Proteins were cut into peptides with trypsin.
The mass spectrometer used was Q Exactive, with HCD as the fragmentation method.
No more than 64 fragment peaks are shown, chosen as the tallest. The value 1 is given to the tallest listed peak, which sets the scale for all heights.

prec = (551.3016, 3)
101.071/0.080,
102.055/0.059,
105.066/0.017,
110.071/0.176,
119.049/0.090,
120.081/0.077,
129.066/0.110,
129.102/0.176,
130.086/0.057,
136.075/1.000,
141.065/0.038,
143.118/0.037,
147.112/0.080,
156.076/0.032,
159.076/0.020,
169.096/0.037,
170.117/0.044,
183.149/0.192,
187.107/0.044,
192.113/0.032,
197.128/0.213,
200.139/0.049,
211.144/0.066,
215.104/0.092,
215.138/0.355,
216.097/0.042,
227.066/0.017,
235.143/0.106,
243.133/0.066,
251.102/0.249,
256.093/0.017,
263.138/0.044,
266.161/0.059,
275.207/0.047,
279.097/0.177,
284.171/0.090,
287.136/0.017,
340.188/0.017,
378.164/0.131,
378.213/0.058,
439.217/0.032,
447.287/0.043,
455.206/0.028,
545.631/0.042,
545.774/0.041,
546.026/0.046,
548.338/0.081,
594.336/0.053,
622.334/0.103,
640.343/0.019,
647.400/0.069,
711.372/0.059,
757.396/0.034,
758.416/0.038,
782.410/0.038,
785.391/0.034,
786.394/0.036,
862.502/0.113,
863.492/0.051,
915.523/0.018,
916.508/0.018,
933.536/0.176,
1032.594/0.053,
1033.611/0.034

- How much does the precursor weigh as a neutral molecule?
  The neutral mass is 1650.883 Da, from (m/z − 1.00728) × 3.

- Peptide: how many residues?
  15 residues.

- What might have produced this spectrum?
  1. EIVDYVASQVTTAKK: 99%

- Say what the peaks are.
  136.075: imm. Y
215.138: a2
251.102: int DY-CO
279.097: int DY
129.102: y1-H2O
933.536: y9
378.164: int VDY
862.502: y8
235.143: int YV-CO
548.338: y5
101.071: imm. Q
147.112: y1
647.400: y6
243.133: b2
266.161: y5-NH3 2+
102.055: a1
130.086: y1-NH3
1032.594: y10
200.139: int AK
275.207: y2
263.138: int YV
447.287: y4
545.631: parent-NH3 3+
216.097: int SQ
141.065: int AS-H2O
439.217: b4-H2O
159.076: int AS
915.523: y9-H2O
916.508: y9-NH3
287.136: int ASQ